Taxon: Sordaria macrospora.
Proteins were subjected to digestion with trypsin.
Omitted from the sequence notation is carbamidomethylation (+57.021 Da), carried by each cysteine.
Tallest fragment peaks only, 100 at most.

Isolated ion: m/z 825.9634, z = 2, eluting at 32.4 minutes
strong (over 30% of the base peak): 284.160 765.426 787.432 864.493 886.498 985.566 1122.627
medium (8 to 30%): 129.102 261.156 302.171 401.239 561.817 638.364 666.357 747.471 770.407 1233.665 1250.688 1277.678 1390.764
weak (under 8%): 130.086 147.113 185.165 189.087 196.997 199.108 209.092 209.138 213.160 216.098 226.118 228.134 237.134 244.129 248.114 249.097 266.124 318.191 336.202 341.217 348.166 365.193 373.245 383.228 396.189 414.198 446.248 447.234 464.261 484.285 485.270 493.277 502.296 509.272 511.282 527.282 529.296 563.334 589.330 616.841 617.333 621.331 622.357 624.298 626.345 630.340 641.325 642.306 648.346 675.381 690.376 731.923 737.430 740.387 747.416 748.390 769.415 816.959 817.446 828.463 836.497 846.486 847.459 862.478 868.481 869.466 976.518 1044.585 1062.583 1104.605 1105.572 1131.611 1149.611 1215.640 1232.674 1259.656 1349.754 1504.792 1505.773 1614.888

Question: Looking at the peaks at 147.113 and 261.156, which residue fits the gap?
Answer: The step is 114.043; asparagine (N) has residue mass 114.043 and matches it.

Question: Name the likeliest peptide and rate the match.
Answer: STIVQHVVPTSQLNK, very strong, 99%

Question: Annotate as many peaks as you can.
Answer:
129.102  y1-H2O
130.086  y1-NH3
147.113  y1
185.165  IV-CO internal
189.087  b2
199.108  PT internal
209.138  HV-CO internal
213.160  IV internal
216.098  SQ internal
228.134  VQ internal
237.134  HV internal
244.129  y2-NH3
261.156  y2
266.124  QH internal
284.160  b3-H2O
302.171  b3
336.202  HVV internal
341.217  IVQ internal
365.193  VQH internal
373.245  a4
383.228  b4-H2O
401.239  b4
414.198  PTSQ internal
464.261  VQHV internal
484.285  y9-H2O²⁺
485.270  y4-NH3
502.296  y4
511.282  b5-H2O
527.282  PTSQL internal
529.296  b5
561.817  y10²⁺
589.330  y5
616.841  y11-H2O²⁺
617.333  y11-NH3²⁺
630.340  b12-H2O²⁺
638.364  a6
641.325  PTSQLN internal
648.346  b6-H2O
666.357  b6
675.381  y12²⁺
690.376  y6
731.923  y13²⁺
737.430  a7
747.416  b7-H2O
748.390  b7-NH3
765.426  b7
769.415  y7-H2O
770.407  y7-NH3
787.432  y7
816.959  parent-H2O²⁺
817.446  parent-NH3²⁺
836.497  a8
846.486  b8-H2O
847.459  b8-NH3
864.493  b8
868.481  y8-H2O
869.466  y8-NH3
886.498  y8
985.566  y9
1044.585  b10-H2O
1062.583  b10
1104.605  y10-H2O
1122.627  y10
1131.611  b11-H2O
1232.674  y11-H2O
1233.665  y11-NH3
1250.688  y11
1277.678  b12
1349.754  y12
1390.764  b13

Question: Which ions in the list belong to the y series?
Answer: y1, y2, y4, y5, y6, y7, y8, y9, y10, y11, y12 and y13.